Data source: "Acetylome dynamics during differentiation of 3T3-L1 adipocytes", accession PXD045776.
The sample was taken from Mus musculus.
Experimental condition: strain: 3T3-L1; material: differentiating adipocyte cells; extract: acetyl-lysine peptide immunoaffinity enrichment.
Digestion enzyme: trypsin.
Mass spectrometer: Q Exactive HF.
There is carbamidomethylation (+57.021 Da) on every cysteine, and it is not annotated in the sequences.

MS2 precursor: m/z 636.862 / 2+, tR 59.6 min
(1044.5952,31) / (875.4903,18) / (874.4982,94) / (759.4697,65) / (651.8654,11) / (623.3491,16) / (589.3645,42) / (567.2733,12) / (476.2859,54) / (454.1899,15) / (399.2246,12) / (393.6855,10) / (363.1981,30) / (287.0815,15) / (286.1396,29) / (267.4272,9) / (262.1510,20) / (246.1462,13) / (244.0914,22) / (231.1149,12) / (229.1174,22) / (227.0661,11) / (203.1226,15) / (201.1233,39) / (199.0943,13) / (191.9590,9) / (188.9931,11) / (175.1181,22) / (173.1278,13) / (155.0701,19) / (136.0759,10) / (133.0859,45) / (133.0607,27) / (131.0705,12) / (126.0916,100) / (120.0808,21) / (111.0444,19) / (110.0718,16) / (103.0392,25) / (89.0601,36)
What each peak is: y1 +R = 175.12, y2 +S = 262.15, y3 +T = 363.20, y4 +L = 476.29, y5 +I = 589.36, y7 +GL = 759.47, y8 +D = 874.50, y9 +K[Acetyl] = 1044.60, b2 +VE = 229.12, b3 +K[Acetyl] = 399.22, b5^2 +DG = 286.14, a2 = 201.12, Imm-K(ac)-17 = 126.09
Assignment: VEK[Acetyl]DGLILTSR (prob. 0.99)
Intensity explained: 55%
Bonds covered: 9 of 10
Protein match: Parkinson disease protein 7 homolog (Park7, Q99LX0)
Protein's organism: Mus musculus
Neutral mass: 1271.709 Da
Order not fixed by the main ion series: V1-E2